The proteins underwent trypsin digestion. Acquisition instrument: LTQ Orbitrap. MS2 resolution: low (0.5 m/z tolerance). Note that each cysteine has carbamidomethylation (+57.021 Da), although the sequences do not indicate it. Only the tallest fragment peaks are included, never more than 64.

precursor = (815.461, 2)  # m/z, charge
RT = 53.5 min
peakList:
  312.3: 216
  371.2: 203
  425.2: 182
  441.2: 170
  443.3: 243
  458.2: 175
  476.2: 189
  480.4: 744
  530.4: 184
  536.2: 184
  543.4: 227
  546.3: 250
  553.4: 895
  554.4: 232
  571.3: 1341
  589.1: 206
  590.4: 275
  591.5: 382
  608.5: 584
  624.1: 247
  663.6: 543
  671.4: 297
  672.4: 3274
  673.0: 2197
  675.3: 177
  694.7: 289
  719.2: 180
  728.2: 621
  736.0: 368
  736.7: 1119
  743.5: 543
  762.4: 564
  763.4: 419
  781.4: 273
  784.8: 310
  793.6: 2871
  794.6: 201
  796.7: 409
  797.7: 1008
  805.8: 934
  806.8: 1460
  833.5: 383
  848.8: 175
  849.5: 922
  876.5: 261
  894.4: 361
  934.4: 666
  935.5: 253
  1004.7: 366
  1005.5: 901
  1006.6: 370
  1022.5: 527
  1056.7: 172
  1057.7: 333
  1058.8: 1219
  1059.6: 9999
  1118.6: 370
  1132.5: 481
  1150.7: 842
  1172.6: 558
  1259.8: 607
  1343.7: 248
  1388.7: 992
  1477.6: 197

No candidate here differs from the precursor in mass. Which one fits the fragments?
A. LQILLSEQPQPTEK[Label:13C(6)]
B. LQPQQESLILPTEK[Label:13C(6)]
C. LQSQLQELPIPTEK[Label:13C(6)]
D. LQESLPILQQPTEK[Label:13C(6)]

Option: D; peptide: LQESLPILQQPTEK[Label:13C(6)].

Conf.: 99%
Peak annotations:
480.4: y4
608.5: y5
736.7: y6
849.5: y7
1059.6: y9
1172.6: y10
1259.8: y11
1388.7: y12
371.2: b3
458.2: b4
571.3: b5
781.4: b7
894.4: b8
1022.5: b9
1150.7: b10
590.4: y5-H2O
591.5: y5-NH3
441.2: b4-NH3
553.4: b5-H2O
876.5: b8-H2O
1004.7: b9-H2O
1005.5: b9-NH3
543.4: a5
1006.6: b9-NH3 isotope